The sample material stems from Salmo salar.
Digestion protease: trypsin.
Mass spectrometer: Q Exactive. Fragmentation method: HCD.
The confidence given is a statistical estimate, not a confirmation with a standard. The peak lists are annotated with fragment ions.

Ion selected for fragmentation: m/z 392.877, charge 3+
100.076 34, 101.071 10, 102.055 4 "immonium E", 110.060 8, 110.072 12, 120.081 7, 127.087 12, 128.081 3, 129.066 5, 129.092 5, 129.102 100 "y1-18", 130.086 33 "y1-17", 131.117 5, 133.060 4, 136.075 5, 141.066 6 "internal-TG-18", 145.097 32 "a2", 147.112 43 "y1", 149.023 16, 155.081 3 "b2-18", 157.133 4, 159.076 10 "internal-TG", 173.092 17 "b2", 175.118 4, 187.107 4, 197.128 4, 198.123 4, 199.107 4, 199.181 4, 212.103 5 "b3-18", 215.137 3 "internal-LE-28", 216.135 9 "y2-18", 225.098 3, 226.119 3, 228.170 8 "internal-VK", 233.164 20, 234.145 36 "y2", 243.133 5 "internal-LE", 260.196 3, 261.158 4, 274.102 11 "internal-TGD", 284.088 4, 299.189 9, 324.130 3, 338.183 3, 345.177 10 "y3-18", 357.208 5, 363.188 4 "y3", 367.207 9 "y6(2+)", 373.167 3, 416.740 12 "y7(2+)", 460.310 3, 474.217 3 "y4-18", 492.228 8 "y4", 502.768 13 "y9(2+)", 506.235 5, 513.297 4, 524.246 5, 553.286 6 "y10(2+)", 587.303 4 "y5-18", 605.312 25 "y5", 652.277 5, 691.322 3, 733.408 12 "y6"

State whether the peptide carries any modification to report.
No, nothing to report.

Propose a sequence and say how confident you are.
ATGDVKLEESK
Match confidence: high
Alternatives: none